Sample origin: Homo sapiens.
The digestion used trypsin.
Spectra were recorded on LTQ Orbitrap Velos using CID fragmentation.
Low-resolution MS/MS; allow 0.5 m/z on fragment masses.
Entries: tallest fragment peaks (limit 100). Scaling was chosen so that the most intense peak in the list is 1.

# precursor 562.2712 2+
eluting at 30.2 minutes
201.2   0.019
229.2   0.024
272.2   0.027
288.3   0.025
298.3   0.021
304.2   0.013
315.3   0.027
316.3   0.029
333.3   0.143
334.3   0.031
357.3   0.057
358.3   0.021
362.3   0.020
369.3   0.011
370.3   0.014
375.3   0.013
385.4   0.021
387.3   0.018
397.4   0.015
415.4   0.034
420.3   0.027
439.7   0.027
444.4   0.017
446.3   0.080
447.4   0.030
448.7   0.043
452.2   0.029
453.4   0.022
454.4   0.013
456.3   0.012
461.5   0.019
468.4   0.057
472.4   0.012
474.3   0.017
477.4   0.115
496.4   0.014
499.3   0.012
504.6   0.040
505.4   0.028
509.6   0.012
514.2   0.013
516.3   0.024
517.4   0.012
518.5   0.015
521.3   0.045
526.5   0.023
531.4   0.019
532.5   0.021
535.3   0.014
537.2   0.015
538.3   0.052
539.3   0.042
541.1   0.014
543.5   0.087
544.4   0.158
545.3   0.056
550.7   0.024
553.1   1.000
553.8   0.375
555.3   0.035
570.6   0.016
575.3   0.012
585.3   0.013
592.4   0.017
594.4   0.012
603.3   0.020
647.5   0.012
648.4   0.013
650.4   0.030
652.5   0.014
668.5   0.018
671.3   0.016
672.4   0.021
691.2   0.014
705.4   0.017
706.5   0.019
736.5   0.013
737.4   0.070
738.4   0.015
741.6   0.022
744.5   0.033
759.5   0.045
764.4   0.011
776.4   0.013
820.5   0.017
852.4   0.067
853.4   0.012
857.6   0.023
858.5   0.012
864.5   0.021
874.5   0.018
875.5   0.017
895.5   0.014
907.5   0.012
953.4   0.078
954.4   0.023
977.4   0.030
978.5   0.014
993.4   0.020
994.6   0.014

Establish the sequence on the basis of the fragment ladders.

With a charge of 2+, the precursor at m/z 562.2712 amounts to 1122.528 Da as a neutral molecule.

For the y series, read from the C-terminus and start from water plus a proton (19.018):
y ion 420.3: +401.3 = a stretch of undetermined residues
y ion 521.3: +101.0 = T
y ion 650.4: +129.1 = E
y ion 737.4: +87.0 = S
y ion 852.4: +115.0 = D
y ion 953.4: +101.0 = T
Remaining mass between the last y ion and MH+: 170.1 = perhaps A + V, or G + L/I (order unknown)

b series, read from the N-terminus, beginning at a proton (1.007):
b ion 272.2: +271.2 = perhaps D + R (order unknown)
b ion 977.4: +705.2 = a stretch of undetermined residues
What remains between the final b ion and the whole peptide (MH+, less water)? 128.1 = K/Q

The complement of y 420.3 lies 273.2 from b 977.4: perhaps C(+57.02) + L/I, or S + W (order unknown)

Reading, N- to C-terminus: {170.1}TDSET{273.2}(K/Q) (unresolved stretches are given as masses).

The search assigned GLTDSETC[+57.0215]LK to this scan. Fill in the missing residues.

The gap of 170.1 is GL, calculated 170.106.
The gap of 273.2 is C[+57.0215]L, calculated 273.115.
Total: 1122.523 Da calculated, 1122.528 Da from the precursor.

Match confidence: 0.99
Labelled peaks: b3+ 272.2, y3+ 420.3, a5+ 446.3, y8++ 477.4, y4+ 521.3, precursor-H2O++ 553.1, y5+ 650.4, y6+ 737.4, y6+ iso1 738.4, y7+ 852.4, y7+ iso1 853.4, y8+ 953.4, y8+ iso1 954.4, b9+ 977.4, b9+ iso1 978.5